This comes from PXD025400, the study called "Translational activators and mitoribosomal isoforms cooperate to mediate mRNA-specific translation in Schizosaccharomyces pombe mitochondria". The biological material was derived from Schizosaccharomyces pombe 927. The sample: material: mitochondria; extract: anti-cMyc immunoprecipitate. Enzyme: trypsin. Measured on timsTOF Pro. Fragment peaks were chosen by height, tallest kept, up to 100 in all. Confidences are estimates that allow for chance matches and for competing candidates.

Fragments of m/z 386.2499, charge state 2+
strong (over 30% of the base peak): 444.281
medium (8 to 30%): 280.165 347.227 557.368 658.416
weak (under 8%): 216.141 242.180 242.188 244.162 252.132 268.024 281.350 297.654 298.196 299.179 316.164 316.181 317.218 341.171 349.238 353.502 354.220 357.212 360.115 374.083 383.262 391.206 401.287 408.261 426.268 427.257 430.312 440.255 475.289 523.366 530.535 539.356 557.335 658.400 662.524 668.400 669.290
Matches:
1. LTIPSLK (very high, 98%)
Mods: none
Chemical formula: C36H66N8O10
Theoretical neutral mass: 770.4902 Da
Cleavages seen: 4 of 6
Annotated peaks: 347.23 = y3 | 444.28 = y4 | 557.37 = y5 | 658.42 = y6 | 242.19 = y2-H2O | 426.27 = y4-H2O | 427.26 = y4-NH3 | 539.36 = y5-H2O